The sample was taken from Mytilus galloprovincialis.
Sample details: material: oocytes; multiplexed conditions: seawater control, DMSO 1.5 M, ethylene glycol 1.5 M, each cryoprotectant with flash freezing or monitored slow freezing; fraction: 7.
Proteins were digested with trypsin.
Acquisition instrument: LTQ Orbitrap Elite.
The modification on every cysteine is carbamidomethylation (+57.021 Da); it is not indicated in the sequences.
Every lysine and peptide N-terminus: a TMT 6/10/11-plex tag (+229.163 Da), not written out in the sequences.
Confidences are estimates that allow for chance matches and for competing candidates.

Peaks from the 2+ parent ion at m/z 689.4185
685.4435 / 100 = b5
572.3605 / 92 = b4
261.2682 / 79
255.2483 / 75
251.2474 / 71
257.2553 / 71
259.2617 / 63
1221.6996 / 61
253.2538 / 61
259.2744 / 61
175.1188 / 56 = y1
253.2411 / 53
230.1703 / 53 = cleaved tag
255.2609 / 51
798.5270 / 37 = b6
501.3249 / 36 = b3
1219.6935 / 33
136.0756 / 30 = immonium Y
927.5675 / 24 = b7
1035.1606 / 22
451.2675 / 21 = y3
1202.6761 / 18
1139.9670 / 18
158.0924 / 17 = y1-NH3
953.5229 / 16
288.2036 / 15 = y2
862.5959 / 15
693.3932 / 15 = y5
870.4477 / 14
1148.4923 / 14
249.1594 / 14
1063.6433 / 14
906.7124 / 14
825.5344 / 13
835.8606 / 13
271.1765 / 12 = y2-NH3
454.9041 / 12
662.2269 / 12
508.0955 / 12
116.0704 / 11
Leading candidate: GTLALLEYLR
Assignment confidence: 0.99
PTMs: only the fixed ones
Calculated monoisotopic mass: 1376.8230 Da
Error: -0.4 ppm
Protein's organism: Mytilus galloprovincialis
Neutral mass: 1376.822 Da
Stretches of unproven order: G1-L3